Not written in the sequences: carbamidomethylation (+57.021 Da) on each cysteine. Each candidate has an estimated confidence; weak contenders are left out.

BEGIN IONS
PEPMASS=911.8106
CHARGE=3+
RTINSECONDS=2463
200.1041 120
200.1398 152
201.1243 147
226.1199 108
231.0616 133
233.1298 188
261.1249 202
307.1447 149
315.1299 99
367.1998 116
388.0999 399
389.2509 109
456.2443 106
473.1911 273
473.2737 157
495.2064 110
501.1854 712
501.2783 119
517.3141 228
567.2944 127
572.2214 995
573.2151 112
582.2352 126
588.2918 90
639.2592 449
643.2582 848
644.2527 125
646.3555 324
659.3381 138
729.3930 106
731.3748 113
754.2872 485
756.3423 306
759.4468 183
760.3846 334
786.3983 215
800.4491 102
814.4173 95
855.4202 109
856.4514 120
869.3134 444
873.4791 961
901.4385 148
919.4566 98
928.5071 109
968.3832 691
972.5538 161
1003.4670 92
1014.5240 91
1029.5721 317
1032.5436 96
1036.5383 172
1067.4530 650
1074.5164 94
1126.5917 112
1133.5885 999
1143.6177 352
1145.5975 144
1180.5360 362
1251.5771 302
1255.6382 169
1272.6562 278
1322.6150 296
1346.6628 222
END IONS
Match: no peptide assigned

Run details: Proteolysis was carried out with trypsin. The peptide ions were fragmented by HCD; the mass spectrometer was Q Exactive HF.